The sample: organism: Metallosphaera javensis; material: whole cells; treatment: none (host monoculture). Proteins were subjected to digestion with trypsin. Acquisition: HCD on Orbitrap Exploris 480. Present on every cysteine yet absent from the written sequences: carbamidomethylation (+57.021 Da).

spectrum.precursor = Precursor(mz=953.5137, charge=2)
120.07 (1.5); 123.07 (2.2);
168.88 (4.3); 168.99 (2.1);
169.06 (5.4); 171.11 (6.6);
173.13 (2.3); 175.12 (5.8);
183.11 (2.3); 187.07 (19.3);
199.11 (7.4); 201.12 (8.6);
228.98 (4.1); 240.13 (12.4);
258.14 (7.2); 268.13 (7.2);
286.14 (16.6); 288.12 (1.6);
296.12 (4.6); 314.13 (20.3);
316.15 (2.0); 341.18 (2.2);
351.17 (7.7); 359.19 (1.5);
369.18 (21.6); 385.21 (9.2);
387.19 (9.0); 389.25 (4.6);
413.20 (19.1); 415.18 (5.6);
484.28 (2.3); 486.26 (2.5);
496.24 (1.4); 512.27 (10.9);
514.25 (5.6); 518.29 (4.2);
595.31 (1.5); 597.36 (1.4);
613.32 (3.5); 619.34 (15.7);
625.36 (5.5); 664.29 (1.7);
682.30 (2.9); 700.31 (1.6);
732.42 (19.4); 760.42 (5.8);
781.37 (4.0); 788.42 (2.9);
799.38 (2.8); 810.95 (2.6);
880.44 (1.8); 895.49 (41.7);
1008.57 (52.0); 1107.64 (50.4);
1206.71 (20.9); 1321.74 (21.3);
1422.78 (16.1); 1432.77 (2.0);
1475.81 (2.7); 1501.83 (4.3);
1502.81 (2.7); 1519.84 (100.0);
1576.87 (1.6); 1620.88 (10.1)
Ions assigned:
y1 175.12
y3 389.25
y4 518.29
y5 619.34
y6 732.42
y7 895.49
y8 1008.57
y9 1107.64
y10 1206.71
y11 1321.74
y12 1422.78
y13 1519.84
y13^2+ 760.42
y14 1620.88
y14^2+ 810.95
b2 187.07
b3 286.14
b4 387.19
b7 700.31
b8 799.38
y13-H2O 1501.83
y13-NH3 1502.81
b2-H2O 169.06
b3-H2O 268.13
b4-H2O 369.18
b7-H2O 682.30
b8-H2O 781.37
b9-H2O 880.44
a3 258.14
a4 359.19
TP-CO internal 171.11
VT-CO internal 173.13
VT-H2O internal 183.11
TP internal 199.11
VT internal 201.12
PTD-H2O internal 296.12
PTD internal 314.13
TDV internal 316.15
PTDV internal 413.20
TPTD internal 415.18
PTDVV internal 512.27
PTDVVL internal 625.36
Suggested sequence: EGVTPTDVVLYITETLR
Confidence: 99%
Mods: none; Chemical formula: C85H140N20O29; Calculated mass: 1905.0095 Da; Mass error: +1.8 ppm; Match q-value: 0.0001; Neutral mass: 1905.013 Da